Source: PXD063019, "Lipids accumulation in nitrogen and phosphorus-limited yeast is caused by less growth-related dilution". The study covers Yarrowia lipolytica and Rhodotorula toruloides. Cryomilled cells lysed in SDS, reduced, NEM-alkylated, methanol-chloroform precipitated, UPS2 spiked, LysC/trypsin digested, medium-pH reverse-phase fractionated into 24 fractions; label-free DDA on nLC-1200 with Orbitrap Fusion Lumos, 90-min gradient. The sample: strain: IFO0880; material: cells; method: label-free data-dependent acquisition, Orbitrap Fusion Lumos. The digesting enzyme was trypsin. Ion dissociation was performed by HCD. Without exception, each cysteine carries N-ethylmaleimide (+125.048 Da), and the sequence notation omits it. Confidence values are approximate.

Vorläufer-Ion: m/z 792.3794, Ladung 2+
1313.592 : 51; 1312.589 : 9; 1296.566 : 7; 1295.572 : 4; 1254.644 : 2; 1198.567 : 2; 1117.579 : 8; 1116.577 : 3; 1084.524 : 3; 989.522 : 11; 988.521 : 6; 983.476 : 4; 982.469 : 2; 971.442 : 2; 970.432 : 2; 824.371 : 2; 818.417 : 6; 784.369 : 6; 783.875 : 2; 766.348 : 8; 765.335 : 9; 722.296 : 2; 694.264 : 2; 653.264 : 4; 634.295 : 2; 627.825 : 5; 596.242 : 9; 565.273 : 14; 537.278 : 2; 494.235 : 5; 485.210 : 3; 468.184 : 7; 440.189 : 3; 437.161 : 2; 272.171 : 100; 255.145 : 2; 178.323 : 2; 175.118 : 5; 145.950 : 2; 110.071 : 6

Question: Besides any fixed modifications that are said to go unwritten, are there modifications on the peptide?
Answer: No reportable modification.

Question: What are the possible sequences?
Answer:
  SNEHQGIGFLNDPR [99%]

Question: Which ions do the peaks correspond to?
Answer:
| m/z | ion |
|---|---|
| 110.071 | immonium H |
| 175.118 | y1 |
| 255.145 | y2-NH3 |
| 272.171 | y2 |
| 440.189 | a4 |
| 468.184 | b4 |
| 596.242 | b5 |
| 653.264 | b6 |
| 766.348 | b7 |
| 783.875 | parent-NH3^2 |
| 818.417 | y7 |
| 970.432 | b9 |
| 971.442 | b9+i |
| 988.521 | y9 |
| 1116.577 | y10 |
| 1295.572 | b12-NH3 |
| 1312.589 | b12 |

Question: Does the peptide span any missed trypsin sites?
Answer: No.

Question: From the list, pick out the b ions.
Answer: b4, b5, b6, b7, b9 and b12.

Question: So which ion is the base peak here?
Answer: The ion observed at m/z 272.171 is y2. It represents the last 2 residues (PR), charge 1+.

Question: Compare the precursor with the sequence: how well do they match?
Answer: Calc. m/z 792.3817, error -2.9 ppm.